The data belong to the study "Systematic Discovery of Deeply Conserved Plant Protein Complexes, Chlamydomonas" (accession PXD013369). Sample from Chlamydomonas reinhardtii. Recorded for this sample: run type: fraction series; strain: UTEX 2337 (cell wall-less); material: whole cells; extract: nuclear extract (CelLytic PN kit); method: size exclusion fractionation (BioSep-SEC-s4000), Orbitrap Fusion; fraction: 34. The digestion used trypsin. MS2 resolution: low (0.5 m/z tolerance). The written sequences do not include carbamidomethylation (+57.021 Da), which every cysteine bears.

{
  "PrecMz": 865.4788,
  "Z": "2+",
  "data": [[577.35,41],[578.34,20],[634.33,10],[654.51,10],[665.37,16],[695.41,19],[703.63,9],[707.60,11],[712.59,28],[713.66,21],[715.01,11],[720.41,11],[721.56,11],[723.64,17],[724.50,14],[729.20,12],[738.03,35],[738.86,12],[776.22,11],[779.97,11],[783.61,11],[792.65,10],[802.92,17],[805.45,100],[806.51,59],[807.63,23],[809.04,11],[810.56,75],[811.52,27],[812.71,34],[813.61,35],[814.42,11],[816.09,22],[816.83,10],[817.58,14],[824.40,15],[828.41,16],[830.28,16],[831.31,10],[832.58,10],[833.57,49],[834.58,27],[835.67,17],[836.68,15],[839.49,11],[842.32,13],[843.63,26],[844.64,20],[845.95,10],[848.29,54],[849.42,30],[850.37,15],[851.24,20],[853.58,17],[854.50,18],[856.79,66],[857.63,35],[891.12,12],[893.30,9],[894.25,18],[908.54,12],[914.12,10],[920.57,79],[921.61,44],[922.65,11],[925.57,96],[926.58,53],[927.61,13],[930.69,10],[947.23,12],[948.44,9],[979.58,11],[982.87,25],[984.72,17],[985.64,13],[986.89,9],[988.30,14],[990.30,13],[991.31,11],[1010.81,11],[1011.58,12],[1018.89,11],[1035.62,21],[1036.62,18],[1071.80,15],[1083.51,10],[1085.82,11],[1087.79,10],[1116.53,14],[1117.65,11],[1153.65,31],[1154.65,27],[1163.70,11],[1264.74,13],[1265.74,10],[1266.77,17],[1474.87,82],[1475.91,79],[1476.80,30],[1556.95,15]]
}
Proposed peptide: VRPITKDDVEIAFAR
Estimated probability: 0.99
Precursor mass error: -5.3 ppm | Explained intensity: 46% | From protein: Prokaryotic-type class I peptide chain release factors domain-containing protein (CHLRE_02g101800v5, A0A2K3E2C1) | Taxon: Chlamydomonas reinhardtii | Observed mass: 1728.943 Da | Order not shown by the fragments: P3-I4, V9-E10, A12-R15
What each peak is:
- 577.35: y5
- 578.34: y5 M+1
- 695.41: b6
- 738.03: y13++
- 805.45: y7
- 806.51: y7 M+1
- 810.56: b7
- 811.52: b7 M+1
- 816.09: y14++
- 856.79: precursor-H2O++
- 908.54: b8-NH3
- 920.57: y8
- 921.61: y8 M+1
- 925.57: b8
- 926.58: b8 M+1
- 1035.62: y9
- 1153.65: b10
- 1154.65: b10 M+1
- 1163.70: y10
- 1264.74: y11
- 1265.74: y11 M+1
- 1266.77: b11
- 1474.87: y13
- 1475.91: y13 M+1